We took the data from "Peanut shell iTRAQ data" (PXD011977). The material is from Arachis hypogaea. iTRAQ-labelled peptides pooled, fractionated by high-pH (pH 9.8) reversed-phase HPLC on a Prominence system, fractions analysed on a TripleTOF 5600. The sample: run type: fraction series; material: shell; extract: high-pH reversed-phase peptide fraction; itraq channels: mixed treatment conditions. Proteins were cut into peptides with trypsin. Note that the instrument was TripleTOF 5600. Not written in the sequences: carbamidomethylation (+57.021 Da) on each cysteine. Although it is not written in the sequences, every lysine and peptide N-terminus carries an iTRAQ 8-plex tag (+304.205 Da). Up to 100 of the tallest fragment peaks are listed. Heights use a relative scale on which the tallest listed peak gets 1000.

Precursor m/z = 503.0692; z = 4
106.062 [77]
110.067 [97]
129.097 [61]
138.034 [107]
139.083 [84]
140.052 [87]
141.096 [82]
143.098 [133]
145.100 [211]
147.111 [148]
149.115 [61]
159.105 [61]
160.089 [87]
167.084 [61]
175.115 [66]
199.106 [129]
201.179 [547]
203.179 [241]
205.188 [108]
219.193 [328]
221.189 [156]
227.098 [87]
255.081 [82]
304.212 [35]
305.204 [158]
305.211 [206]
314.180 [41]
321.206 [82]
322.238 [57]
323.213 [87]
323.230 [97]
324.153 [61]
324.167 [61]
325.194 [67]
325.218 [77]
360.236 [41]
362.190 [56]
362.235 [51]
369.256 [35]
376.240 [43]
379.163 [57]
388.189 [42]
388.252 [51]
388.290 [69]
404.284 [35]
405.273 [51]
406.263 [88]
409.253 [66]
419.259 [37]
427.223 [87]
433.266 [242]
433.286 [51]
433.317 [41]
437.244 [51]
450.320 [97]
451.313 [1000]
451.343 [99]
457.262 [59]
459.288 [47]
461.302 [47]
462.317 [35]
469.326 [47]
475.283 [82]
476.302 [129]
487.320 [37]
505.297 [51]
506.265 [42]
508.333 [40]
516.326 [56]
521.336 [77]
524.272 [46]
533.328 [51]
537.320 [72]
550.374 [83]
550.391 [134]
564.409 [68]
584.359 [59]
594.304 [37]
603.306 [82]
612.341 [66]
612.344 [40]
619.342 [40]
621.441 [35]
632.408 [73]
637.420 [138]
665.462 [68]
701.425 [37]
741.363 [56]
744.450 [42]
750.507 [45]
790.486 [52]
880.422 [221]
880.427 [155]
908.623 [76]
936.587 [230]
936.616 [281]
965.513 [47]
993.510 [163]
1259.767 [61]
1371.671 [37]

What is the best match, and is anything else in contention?
  QAKPPELSVK: 0.99

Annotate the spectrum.
451.31 (y1) | 550.39 (y2) | 637.42 (y3) | 750.51 (y4) | 537.32 (y7++) | 433.27 (b1) | 936.62 (b3) | 1259.77 (b6) | 508.33 (b4-H2O++) | 405.27 (a1) | 908.62 (a3) | 427.22 (internal PELS) | 437.24 (internal PPEL) | 524.27 (internal PPELS)

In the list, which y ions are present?
y1, y2, y3, y4 and y7.